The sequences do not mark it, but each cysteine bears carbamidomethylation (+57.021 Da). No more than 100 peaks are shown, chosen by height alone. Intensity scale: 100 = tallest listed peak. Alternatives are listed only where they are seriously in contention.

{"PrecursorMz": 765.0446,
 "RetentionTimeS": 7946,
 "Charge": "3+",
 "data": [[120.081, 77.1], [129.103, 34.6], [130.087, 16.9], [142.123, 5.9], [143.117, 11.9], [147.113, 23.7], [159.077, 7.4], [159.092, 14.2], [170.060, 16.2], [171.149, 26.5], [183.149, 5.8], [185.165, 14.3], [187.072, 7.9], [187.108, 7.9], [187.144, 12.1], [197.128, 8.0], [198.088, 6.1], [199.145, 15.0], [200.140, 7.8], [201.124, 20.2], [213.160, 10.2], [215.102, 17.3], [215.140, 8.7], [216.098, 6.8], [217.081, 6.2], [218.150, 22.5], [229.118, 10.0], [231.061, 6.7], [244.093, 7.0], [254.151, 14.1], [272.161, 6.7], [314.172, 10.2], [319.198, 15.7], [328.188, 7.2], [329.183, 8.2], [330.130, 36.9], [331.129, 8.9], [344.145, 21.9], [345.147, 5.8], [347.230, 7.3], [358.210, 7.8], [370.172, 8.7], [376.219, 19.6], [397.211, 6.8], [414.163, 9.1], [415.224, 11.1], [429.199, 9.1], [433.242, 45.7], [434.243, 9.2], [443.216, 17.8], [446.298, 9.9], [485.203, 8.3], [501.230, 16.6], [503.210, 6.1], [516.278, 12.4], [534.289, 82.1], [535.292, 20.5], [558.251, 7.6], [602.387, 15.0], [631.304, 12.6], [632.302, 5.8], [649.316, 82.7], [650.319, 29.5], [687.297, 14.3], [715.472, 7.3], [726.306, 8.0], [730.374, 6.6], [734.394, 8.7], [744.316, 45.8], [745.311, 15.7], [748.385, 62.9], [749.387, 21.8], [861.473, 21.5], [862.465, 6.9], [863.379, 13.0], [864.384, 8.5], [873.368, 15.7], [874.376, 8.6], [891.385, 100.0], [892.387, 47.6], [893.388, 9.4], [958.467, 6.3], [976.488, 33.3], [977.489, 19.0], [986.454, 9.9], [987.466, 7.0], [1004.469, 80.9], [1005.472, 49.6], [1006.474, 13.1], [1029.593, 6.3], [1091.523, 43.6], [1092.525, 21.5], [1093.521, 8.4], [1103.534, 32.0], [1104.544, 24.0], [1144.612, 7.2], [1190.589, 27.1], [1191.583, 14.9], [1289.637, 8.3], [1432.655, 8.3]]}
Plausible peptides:
  KAEGDGEGFIVVDDLVDTGGTAK [very strong]
Mods: none; Monoisotopic mass: 2292.1121 Da; Share of listed intensity explained: 85%; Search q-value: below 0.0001; Protein match: Xanthine-guanine phosphoribosyltransferase (gpt, B4EUU7)
Peak annotations: y1 147.113, y2 218.150, y3 319.198, y4 376.219, y5 433.242, y6 534.289, y7 649.316, y8 748.385, y9 861.473, y10 976.488, y11 1091.523, y12 1190.589, b2 200.140, b3 329.183, b5 501.230, b6 558.251, b7 687.297, b8 744.316, b9 891.385, b10 1004.469, b11 1103.534, b14 1432.655, y1-H2O 129.103, y1-NH3 130.087, y2-NH3 201.124, y4-H2O 358.210, y6-H2O 516.278, y7-H2O 631.304, y8-H2O 730.374, b8-H2O 726.306, b9-H2O 873.368, b10-H2O 986.454, int TG 159.077, int VV-CO 171.149, int IV-CO 185.165, int EG 187.072, int VD-CO 187.108, int TGG-H2O 198.088, int VV 199.145, int IV 213.160, int VD 215.102, int TGG 216.098, int DT 217.081, int DL 229.118, int DD 231.061, int GEG 244.093, int VVD 314.172, int DLV 328.188, int VDD 330.130, int DDL 344.145, int VVDD 429.199, int VDDL 443.216, immonium F 120.081, int DDL isotope 345.147, y5 isotope 434.243, y6 isotope 535.292, y7-H2O isotope 632.302, y7 isotope 650.319, y8 isotope 749.387, b9-H2O isotope 874.376, b9 isotope 892.387, b9 2nd isotope 893.388, y10 isotope 977.489, b10-H2O isotope 987.466, b10 isotope 1005.472, b10 2nd isotope 1006.474, y11 isotope 1092.525, y11 2nd isotope 1093.521, b11 isotope 1104.544, y12 isotope 1191.583

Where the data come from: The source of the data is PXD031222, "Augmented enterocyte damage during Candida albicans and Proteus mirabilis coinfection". The study covers Candida albicans and Proteus mirabilis HI4320. Sample details: strain: HI4320; medium: KBM cell culture medium; treatment: none (unconditioned medium); time: 5 h. Peptides were produced with trypsin as the protease. The instrument used was Q Exactive HF.